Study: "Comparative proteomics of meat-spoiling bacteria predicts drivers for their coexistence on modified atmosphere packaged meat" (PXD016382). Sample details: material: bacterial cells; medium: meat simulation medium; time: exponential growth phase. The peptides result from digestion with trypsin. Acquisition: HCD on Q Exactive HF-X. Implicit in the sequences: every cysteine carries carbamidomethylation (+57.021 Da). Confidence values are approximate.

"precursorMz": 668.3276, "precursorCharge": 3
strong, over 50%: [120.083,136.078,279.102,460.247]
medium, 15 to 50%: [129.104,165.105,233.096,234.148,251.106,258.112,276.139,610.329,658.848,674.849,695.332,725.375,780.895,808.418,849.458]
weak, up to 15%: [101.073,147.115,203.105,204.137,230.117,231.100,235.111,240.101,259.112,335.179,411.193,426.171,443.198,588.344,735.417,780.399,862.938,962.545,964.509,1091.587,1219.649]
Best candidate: YDFQTEGAEINFKPESK - 99%
Calculated mass: 2001.9320 Da
Mass error: +14.5 ppm
Cleavages seen: 13 of 16
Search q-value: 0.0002
Protein: asparagine synthase (glutamine-hydrolyzing) (asnB, A0A1D2LRT6)
Species: Brochothrix thermosphacta
Precursor neutral mass: 2001.961 Da
Order taken from the database: Y1-D2, G7-A8, P14-E15
Ions assigned:
101.07  Q immonium
120.08  F immonium
129.10  y1-H2O
136.08  Y immonium
147.12  y1
203.11  int. TE-CO
230.12  int. QT
231.10  int. TE
234.15  y2
240.10  int. EGA-H2O
251.11  a2
258.11  int. EGA
276.14  int. FQ
279.10  b2
426.17  b3
460.25  y4
588.34  y5
610.33  y11++
674.85  y12++
725.38  y13++
735.42  y6
780.40  y14-H2O++
780.90  y14-NH3++
849.46  y7
862.94  y15++
962.55  y8
1091.59  y9
1219.65  y11